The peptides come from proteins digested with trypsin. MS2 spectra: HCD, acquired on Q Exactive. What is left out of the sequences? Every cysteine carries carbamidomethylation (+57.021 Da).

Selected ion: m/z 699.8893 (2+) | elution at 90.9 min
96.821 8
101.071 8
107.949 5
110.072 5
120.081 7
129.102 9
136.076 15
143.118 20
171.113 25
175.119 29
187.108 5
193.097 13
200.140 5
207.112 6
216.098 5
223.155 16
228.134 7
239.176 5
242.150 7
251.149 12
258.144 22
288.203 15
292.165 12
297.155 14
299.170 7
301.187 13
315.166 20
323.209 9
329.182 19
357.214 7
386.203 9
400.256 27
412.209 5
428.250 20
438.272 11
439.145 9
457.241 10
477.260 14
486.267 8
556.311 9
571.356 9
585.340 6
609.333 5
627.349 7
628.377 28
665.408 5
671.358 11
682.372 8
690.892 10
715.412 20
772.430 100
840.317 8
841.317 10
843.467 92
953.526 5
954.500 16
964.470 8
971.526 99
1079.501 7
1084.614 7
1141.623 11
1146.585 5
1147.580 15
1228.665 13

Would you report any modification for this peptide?
None to report.

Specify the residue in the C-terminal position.
That is arginine (R).

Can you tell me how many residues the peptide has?
Residues: 15.

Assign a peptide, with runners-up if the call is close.
VASGIQAGSGPSVIR
ID confidence: 99%

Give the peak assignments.
175.119	y1+
288.203	y2+
571.356	y5+
628.377	y6+
715.412	y7+
772.430	y8+
843.467	y9+
971.526	y10+
486.267	y10++
1084.614	y11+
1141.623	y12+
1228.665	y13+
171.113	b2+
258.144	b3+
315.166	b4+
428.250	b5+
556.311	b6+
627.349	b7+
954.500	y10-NH3+
477.260	y10-H2O++
297.155	b4-H2O+
609.333	b7-H2O+
143.118	a2+
400.256	a5+
187.108	SV internal
216.098	ASG internal
242.150	IQ internal
299.170	GIQ internal
329.182	ASGI internal
386.203	SGIQ internal
101.071	imm(Q)